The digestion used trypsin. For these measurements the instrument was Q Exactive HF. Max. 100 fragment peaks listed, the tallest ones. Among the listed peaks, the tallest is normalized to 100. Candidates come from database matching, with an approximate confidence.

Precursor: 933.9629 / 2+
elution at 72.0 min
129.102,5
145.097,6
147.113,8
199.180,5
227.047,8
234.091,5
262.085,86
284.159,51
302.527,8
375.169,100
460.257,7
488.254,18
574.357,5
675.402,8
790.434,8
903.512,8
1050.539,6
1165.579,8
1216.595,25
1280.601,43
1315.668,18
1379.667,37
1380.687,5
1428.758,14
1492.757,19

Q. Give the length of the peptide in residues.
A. The peptide is 17 residues long.

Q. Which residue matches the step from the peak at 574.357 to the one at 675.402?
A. Difference 101.045, in line with threonine (T) (residue mass 101.048).

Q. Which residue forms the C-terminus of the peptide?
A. Lysine, written K.

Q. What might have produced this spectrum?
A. TC[Carbamidomethyl]LLVDDM[Oxidation]IDTGGTIVK
P(correct): 99%
Other contenders: nothing close

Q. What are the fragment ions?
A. 129.10 y(1)-H2O; 147.11 y(1); 234.09 a(2); 262.09 b(2); 375.17 b(3); 460.26 a(4); 488.25 b(4); 574.36 y(6); 675.40 y(7); 790.43 y(8); 903.51 y(9); 1050.54 y(10); 1165.58 y(11); 1280.60 y(12); 1315.67 y(13)-CH4SO; 1379.67 y(13); 1428.76 y(14)-CH4SO; 1492.76 y(14)

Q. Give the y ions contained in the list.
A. y1, y6, y7, y8, y9, y10, y11, y12, y13 and y14.

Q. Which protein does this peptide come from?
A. Ribose-phosphate diphosphokinase (NMQ05_06000, A0ACD4B9B2, Microbacterium maritypicum), residues 243 to 259.